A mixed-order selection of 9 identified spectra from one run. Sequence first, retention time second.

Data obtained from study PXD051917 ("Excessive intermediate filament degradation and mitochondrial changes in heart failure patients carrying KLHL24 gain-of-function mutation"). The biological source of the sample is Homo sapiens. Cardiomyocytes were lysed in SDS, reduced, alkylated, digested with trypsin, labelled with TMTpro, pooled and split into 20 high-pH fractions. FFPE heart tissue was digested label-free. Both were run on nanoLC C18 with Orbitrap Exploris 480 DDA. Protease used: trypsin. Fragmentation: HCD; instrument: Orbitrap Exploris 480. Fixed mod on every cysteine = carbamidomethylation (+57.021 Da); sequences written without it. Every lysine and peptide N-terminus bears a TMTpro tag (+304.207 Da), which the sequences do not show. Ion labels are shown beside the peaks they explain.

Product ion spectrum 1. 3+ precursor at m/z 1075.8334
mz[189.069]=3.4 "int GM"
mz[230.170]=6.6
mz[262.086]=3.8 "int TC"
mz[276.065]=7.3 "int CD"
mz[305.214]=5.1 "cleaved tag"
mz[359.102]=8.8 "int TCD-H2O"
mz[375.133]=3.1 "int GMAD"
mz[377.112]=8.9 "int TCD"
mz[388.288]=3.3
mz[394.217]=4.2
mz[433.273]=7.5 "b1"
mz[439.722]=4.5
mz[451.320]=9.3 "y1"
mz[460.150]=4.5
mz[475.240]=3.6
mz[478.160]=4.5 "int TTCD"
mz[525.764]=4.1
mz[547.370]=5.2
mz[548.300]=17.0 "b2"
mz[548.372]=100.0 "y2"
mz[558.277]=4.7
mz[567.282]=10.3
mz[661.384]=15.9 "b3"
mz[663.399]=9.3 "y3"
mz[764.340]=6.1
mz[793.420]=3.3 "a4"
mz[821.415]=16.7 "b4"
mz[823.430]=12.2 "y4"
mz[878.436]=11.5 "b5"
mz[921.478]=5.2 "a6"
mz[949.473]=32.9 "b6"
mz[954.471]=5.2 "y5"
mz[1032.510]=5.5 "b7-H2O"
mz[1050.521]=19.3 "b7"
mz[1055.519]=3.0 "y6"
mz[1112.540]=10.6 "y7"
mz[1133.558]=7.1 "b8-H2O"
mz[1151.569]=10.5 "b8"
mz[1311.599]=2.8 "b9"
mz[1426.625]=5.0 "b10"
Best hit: QDLCGATTCDTLGMADVGTMCDPK
Posterior probability: 99%
Alternative assignments: none close
Retention time: 101.1 min

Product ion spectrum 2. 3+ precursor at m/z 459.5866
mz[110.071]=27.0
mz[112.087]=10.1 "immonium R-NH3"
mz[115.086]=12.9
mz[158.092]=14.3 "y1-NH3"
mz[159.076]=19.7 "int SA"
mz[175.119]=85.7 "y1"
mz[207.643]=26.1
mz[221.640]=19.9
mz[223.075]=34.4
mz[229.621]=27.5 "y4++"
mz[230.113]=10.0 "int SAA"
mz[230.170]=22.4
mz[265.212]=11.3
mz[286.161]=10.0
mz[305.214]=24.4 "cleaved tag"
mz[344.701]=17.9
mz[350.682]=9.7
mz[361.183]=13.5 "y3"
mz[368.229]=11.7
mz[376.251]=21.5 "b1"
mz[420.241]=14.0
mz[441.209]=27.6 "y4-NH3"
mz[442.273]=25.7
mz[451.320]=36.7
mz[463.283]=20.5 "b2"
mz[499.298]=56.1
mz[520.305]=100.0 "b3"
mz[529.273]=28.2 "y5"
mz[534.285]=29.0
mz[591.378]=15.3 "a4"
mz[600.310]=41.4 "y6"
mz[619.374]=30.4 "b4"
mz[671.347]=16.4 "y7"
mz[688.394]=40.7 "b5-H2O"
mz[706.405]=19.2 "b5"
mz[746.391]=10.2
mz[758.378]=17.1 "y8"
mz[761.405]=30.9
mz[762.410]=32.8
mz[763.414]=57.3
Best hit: ASGVSAAAPGER
Posterior probability: 99%
Alternative assignments: none close
Retention time: 53.4 min

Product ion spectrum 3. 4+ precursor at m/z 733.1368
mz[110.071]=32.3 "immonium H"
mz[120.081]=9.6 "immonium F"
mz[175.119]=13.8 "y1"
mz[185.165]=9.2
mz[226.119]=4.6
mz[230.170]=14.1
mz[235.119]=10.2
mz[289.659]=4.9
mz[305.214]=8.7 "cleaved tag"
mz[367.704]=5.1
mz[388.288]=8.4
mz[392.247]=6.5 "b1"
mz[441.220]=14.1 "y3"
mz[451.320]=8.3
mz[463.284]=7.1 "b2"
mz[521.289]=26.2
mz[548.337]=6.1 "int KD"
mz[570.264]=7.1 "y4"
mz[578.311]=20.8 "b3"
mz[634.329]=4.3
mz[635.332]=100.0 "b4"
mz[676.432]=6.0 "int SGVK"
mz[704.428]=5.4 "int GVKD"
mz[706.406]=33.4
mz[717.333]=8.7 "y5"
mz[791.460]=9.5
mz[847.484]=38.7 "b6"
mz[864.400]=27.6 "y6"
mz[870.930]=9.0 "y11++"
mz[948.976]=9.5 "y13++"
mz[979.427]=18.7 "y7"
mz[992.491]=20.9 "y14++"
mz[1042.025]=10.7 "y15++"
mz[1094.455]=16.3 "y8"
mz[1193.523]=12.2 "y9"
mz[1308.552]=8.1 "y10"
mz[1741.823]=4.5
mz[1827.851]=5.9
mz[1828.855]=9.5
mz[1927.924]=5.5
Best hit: SADGVIVSGVKDVDDFFEHER
Posterior probability: 99%
Alternative assignments: none close
Retention time: 120.9 min

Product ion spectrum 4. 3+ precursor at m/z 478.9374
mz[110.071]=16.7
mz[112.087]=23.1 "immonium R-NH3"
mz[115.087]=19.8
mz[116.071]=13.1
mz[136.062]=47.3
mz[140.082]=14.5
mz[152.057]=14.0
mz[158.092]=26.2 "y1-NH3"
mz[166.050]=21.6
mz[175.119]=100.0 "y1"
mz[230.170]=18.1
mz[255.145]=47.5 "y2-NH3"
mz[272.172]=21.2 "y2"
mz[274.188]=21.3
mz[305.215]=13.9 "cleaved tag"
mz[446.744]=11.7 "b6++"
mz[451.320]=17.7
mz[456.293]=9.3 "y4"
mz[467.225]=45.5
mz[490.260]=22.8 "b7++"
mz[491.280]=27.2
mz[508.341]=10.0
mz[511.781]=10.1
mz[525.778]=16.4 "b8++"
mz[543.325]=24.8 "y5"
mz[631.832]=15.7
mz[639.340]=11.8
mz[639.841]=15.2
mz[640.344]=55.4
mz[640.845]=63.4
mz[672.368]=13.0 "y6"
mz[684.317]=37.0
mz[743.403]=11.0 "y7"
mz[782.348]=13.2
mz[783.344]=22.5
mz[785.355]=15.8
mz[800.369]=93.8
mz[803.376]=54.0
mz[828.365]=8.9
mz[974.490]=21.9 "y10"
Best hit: RGSSAESALPR
Posterior probability: 99%
Alternative assignments: none close
Retention time: 49.4 min

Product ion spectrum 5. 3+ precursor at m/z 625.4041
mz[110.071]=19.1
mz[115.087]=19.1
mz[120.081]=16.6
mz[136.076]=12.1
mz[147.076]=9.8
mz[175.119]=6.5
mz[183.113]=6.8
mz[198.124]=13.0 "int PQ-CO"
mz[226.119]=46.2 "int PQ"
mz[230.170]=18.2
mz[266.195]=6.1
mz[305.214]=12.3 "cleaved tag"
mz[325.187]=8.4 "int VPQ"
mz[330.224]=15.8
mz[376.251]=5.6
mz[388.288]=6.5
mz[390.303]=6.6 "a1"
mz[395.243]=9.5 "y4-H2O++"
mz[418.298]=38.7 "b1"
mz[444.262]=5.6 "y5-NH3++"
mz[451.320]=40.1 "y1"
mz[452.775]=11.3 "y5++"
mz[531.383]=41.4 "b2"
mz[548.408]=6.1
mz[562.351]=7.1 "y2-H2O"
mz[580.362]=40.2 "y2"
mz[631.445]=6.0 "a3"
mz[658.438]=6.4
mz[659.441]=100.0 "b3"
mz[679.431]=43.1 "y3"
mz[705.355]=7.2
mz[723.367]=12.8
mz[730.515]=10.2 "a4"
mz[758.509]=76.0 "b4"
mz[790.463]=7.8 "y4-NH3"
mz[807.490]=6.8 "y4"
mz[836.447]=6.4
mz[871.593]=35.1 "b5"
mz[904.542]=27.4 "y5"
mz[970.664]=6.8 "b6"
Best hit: LLQVLVPQVEK
Posterior probability: 99%
Alternative assignments: none close
Retention time: 127.9 min

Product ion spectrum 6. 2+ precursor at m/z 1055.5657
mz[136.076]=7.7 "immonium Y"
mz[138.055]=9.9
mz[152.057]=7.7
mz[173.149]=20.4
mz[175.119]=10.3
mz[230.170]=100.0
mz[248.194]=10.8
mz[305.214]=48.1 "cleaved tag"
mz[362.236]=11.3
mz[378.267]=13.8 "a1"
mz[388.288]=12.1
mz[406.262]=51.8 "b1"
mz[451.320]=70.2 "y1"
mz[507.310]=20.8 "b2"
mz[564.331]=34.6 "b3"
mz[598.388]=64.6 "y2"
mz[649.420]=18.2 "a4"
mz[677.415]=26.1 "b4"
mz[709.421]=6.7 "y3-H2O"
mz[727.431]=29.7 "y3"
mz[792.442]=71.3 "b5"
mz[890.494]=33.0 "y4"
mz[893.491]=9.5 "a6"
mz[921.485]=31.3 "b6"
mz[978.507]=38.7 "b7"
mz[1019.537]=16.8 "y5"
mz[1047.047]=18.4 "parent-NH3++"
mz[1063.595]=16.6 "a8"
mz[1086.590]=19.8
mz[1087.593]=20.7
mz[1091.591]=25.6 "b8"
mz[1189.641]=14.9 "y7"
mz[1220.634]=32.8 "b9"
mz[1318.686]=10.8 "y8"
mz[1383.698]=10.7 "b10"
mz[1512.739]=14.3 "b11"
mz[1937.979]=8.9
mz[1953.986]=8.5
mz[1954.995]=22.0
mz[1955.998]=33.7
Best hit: TTGLDEGLEYEFK
Posterior probability: 99%
Alternative assignments: none close
Retention time: 104.1 min

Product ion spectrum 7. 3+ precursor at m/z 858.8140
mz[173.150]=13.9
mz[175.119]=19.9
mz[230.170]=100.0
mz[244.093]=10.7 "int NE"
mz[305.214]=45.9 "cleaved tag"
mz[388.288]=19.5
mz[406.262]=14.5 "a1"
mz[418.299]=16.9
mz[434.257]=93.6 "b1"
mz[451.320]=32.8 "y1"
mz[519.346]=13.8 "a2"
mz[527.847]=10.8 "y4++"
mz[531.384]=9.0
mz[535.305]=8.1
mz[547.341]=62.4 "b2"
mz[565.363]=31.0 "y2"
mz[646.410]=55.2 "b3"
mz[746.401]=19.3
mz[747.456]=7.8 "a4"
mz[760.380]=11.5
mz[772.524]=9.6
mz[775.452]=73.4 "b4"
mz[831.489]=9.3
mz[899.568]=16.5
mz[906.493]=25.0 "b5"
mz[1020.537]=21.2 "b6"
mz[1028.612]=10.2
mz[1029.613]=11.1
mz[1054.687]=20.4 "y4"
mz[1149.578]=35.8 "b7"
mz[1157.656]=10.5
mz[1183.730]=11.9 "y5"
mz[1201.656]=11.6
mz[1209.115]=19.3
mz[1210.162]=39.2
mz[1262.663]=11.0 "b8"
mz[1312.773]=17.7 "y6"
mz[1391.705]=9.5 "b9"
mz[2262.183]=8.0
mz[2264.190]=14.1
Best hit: EIVEMNEIEEGKNK
Posterior probability: 99%
Alternative assignments: none close
Retention time: 92.0 min

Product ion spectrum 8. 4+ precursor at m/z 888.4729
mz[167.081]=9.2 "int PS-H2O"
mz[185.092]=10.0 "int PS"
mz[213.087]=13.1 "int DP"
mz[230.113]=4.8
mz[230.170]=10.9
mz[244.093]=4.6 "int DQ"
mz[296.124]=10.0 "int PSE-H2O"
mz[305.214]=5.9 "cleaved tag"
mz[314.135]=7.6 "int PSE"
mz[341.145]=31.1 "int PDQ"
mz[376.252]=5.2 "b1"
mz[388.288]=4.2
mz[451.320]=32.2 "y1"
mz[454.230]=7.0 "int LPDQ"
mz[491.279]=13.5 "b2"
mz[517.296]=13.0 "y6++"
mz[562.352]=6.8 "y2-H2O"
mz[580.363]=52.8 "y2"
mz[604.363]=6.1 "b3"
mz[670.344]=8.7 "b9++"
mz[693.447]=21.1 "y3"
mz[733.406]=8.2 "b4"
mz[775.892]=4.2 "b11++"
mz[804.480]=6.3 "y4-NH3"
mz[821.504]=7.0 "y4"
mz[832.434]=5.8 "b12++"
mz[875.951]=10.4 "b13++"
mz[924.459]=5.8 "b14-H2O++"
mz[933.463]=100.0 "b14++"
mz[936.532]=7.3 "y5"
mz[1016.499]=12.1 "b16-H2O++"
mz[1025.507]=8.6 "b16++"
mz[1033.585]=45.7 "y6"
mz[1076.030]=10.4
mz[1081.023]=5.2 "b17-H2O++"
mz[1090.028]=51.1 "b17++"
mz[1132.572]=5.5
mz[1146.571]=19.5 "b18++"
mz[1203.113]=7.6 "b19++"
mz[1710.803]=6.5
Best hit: ADLESESFRPNLSDPSELLLPDQIEK
Posterior probability: 99%
Alternative assignments: none close
Retention time: 120.3 min

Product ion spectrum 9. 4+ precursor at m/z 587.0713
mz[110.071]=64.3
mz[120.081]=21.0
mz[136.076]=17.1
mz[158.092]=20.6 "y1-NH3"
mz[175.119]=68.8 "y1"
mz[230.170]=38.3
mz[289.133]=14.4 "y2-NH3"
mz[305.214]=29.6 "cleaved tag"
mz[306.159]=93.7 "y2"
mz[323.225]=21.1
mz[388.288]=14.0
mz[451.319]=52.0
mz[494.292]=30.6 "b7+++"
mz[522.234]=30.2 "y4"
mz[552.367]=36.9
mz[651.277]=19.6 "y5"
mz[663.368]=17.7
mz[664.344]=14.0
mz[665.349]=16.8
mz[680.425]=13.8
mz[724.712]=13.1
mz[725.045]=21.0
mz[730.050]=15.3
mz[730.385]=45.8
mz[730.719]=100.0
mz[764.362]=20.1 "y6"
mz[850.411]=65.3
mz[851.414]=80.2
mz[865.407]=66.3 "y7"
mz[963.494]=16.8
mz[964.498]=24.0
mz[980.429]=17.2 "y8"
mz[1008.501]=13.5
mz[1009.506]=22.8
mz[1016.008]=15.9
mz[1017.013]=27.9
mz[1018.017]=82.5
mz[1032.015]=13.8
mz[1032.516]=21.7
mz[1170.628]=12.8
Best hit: TREELKDTLESEMR
Posterior probability: 99%
Alternative assignments: none close
Looks chimeric with: TEEADLLQTK/3 at m/z 586.00, with 451.32 [y1], 552.37 [y2], 664.34 [b3], 680.43 [y3], 850.41 [b5], 963.49 [b6]
Retention time: 86.8 min